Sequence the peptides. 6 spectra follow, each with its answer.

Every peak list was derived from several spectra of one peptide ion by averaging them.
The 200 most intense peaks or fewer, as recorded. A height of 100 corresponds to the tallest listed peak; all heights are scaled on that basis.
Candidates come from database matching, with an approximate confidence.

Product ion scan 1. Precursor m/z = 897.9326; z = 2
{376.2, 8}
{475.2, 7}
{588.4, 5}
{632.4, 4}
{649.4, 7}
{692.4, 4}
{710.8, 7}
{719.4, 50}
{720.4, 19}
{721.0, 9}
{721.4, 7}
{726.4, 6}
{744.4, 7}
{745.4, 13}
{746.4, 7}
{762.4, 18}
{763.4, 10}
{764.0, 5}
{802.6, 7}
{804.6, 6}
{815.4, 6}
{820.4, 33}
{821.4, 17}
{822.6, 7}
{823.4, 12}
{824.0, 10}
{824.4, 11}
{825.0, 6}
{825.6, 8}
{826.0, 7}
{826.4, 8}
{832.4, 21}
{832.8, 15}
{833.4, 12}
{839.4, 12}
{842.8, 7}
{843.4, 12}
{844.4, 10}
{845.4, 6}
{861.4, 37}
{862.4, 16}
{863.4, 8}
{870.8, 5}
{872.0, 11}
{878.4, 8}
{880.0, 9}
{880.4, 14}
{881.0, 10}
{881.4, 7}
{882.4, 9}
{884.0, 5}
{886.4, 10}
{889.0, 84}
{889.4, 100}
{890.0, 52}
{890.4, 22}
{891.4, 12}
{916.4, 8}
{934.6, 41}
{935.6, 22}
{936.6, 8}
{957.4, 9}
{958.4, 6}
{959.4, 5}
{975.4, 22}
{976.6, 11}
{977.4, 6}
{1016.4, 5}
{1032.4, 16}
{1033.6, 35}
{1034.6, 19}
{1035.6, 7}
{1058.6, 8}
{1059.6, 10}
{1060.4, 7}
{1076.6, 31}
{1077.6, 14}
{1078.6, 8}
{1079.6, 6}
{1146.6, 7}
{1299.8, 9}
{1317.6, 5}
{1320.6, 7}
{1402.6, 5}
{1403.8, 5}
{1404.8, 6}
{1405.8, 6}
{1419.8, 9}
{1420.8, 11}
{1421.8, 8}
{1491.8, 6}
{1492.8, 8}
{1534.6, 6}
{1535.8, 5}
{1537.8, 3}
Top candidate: TMASSGNLVNTPFVDEI 0.99
Cleavages seen: 11 of 16
Annotation:
889.4,precursor-H2O^2
719.4,y6
934.6,y8
861.4,b9
1033.6,y9
820.4,y7
1076.6,b11
935.6,y8 13C
975.4,b10
1034.6,y9 13C
720.4,y6 13C
762.4,b8
821.4,y7 13C
862.4,b9 13C
1077.6,b11 13C
745.4,b8-NH3
843.4,b9-H2O
976.6,b10 13C
763.4,b8 13C
1059.6,b11-NH3
957.4,b10-H2O
1419.8,b14
376.2,y3
1058.6,b11-H2O
916.4,y8-H2O
649.4,b7
475.2,y4
1146.6,y10
746.4,b8-NH3 13C
744.4,b8-H2O
1060.4,b11-NH3 13C
1320.6,b13
1405.8,y13 13C
1534.6,b15
1404.8,y13
1491.8,y14
1402.6,b14-NH3
1317.6,y12
632.4,b7-NH3

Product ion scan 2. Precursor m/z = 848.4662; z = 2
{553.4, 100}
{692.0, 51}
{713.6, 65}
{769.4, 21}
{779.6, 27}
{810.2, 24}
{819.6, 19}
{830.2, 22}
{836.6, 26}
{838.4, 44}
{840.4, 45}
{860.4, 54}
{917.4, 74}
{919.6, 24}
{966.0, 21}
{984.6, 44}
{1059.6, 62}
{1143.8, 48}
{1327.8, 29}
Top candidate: SLLPLIAAGFC(+57.02)PSPPR 0.90
Cleavages seen: 7 of 15
Annotation:
553.4,y5
917.4,y8
713.6,y6
1059.6,y10
860.4,y7
692.0,y13^2
1143.8,b11
840.4,precursor-NH3^2
1327.8,b13
779.6,b8
836.6,b9
819.6,b9-NH3

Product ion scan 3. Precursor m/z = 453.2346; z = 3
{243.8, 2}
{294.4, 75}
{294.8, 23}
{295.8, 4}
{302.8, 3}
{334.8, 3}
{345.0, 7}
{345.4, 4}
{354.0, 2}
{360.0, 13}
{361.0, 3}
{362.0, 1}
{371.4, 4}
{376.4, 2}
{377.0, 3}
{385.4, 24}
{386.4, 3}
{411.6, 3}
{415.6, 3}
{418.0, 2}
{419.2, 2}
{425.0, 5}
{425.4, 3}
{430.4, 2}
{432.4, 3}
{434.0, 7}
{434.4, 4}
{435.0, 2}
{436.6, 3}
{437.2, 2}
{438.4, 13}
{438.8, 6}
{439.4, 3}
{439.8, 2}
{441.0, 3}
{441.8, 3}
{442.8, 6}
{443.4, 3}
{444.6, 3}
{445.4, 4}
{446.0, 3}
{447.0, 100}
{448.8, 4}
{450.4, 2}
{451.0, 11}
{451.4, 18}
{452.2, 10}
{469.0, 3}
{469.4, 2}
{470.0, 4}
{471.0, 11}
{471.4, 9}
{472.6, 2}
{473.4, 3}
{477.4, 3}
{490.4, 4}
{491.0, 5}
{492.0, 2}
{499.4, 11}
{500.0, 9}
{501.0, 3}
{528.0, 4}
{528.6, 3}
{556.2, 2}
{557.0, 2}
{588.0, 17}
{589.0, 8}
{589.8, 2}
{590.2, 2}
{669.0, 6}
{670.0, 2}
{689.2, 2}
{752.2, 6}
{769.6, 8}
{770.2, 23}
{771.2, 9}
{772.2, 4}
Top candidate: VPSQSGLTPMGGAR 0.99
Cleavages seen: 3 of 13
Annotation:
447.0,precursor-H2O^3
294.4,y6^2
385.4,b8^2
770.2,b8
588.0,y6
360.0,y4
471.0,a5
500.0,b10^2
771.2,b8 13C
589.0,y6 13C
491.0,y5
361.0,y4 13C
492.0,y5 13C

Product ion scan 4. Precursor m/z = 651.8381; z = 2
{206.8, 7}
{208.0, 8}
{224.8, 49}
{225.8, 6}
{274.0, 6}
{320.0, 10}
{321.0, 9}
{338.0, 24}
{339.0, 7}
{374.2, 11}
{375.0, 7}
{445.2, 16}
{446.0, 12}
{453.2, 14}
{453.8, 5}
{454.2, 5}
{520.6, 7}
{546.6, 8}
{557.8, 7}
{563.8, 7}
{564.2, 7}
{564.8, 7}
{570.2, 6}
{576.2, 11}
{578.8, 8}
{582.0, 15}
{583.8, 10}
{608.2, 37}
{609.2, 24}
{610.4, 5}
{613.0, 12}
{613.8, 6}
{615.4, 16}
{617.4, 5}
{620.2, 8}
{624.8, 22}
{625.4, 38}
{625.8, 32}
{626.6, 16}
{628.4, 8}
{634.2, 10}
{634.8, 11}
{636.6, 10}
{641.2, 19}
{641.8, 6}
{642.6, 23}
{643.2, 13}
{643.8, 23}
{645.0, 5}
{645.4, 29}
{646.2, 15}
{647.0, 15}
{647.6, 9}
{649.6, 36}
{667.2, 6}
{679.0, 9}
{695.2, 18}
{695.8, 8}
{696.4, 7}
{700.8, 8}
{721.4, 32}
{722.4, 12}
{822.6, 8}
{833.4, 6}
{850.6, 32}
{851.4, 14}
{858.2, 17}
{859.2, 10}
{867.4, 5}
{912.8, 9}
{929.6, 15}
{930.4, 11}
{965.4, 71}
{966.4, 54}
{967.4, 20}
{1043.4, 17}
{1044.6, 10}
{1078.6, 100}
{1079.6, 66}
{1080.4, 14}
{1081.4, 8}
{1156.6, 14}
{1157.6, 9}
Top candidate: SHIDELYANIK 0.99
Cleavages seen: 9 of 10
Annotation:
1078.6,y9
965.4,y8
1079.6,y9 13C
966.4,y8 13C
224.8,b2
608.2,y5
721.4,y6
850.6,y7
338.0,b3
642.6,precursor-H2O^2
695.2,b6
858.2,b7
1043.4,b9
445.2,y4
582.0,b5
851.4,y7 13C
1156.6,b10
453.2,b4
722.4,y6 13C
374.2,y3
320.0,b3-H2O
859.2,b7 13C
1044.6,b9 13C
1157.6,b10 13C
564.2,b5-H2O
667.2,a6
833.4,y7-NH3

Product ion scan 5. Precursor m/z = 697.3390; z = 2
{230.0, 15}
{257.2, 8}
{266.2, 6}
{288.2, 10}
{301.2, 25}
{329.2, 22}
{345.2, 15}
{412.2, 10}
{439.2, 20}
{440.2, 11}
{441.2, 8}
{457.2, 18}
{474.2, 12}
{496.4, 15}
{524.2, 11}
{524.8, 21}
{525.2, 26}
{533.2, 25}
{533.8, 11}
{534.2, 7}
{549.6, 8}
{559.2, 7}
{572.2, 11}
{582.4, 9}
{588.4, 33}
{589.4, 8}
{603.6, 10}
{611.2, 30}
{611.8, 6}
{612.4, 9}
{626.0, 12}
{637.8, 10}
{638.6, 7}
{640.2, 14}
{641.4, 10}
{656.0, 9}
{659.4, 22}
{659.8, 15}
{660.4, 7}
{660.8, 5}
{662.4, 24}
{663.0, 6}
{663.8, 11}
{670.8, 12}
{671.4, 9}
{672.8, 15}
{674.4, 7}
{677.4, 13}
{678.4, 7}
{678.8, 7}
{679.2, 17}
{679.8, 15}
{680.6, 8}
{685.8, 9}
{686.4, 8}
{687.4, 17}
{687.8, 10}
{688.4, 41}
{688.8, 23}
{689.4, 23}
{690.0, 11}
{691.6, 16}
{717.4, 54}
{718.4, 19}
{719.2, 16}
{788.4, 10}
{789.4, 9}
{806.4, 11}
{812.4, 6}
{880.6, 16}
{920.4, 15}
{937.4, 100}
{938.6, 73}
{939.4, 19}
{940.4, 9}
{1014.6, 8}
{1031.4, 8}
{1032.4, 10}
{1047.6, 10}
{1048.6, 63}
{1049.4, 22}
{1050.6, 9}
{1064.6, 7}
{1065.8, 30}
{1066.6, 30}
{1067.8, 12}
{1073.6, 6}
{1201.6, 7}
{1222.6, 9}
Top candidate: TAGVQGYENEGLR 0.99
Cleavages seen: 10 of 12
Annotation:
937.4,y8
938.6,y8 13C
717.4,y6
688.4,precursor-H2O^2
588.4,y5
1065.8,y9
611.2,y11^2
301.2,a4
329.2,b4
659.4,b7-H2O
439.2,b5-H2O
718.4,y6 13C
457.2,b5
880.6,y7
230.0,b3
345.2,y3
920.4,b9
677.4,b7
474.2,y4
806.4,b8
288.2,y2
1032.4,b10-NH3
788.4,b8-H2O
589.4,y5 13C
1031.4,b10-H2O
1201.6,b12-H2O
678.4,b7 13C

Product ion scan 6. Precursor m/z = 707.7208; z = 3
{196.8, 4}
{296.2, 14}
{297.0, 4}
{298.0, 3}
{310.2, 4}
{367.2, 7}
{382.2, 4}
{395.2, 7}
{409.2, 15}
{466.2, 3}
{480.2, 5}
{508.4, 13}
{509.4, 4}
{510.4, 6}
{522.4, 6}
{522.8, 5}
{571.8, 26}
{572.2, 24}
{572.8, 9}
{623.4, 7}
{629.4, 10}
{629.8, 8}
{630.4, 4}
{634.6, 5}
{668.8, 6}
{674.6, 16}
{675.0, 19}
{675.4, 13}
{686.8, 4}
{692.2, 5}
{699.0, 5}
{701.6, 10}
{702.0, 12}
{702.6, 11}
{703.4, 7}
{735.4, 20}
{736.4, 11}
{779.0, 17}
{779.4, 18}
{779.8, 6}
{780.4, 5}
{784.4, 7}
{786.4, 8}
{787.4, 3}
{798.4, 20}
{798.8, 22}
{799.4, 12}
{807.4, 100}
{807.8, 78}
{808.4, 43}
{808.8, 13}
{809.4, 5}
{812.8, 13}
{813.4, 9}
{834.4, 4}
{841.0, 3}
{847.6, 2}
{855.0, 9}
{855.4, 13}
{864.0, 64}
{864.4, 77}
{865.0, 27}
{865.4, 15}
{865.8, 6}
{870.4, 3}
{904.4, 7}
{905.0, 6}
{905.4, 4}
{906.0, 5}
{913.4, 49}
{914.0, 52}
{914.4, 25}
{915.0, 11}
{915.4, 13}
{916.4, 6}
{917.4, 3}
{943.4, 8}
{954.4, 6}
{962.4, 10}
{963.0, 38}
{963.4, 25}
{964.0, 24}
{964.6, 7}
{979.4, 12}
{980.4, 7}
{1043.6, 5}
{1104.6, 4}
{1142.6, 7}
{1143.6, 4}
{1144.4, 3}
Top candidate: VPVVLGSPDDVKEYISIYK 0.99
Cleavages seen: 15 of 18
Annotation:
807.4,y14^2
864.0,y15^2
913.4,y16^2
963.0,y17^2
571.8,y9^2
735.4,y12^2
675.0,y18^3
779.0,y13^2
296.2,b3
508.4,b5
702.0,precursor-H2O^3
979.4,b10
629.4,y10^2
855.0,y15-H2O^2
786.4,y6
395.2,b4
980.4,b10 13C
623.4,y5
1142.6,y9
510.4,y4
1043.6,y8
509.4,b5 13C
1143.6,y9 13C
686.8,y11^2
310.2,y2
787.4,y6 13C

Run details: Sampled organism(s): Danio rerio. The technique used to fragment the peptides was CID. Fragments were measured at unit resolution, so match them within 0.5 m/z.